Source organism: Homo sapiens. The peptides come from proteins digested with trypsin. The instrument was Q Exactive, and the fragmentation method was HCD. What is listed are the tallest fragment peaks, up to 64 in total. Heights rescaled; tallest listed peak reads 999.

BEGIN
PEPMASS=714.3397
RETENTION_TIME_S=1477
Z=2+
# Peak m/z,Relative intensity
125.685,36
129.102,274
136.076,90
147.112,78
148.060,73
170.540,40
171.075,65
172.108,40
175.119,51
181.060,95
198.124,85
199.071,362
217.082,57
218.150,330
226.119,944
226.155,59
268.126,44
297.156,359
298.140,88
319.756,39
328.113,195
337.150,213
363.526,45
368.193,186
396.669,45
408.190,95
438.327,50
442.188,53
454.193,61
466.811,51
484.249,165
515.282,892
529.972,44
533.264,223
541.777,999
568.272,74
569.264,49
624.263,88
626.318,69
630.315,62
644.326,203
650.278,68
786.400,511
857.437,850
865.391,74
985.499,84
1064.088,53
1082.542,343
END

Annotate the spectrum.
y1-H2O 129.102, y1 147.112, int(PQ-CO) 198.124, b2-H2O 199.071, b2 217.082, y2 218.150, int(PQ) 226.119, int(PQA) 297.156, int(AEP) 298.140, b3-H2O 328.113, int(PQAA) 368.193, y10-H2O++ 484.249, y5 515.282, y11-NH3++ 533.264, y11++ 541.777, int(PQAAAE) 568.272, b6-H2O 624.263, y6-H2O 626.318, y6 644.326, y8 786.400, y9 857.437, y10 985.499, y11 1082.542

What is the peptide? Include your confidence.
ESEPQAAAEPAEAK - 0.99

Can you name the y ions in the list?
y1, y2, y5, y6, y8, y9, y10 and y11.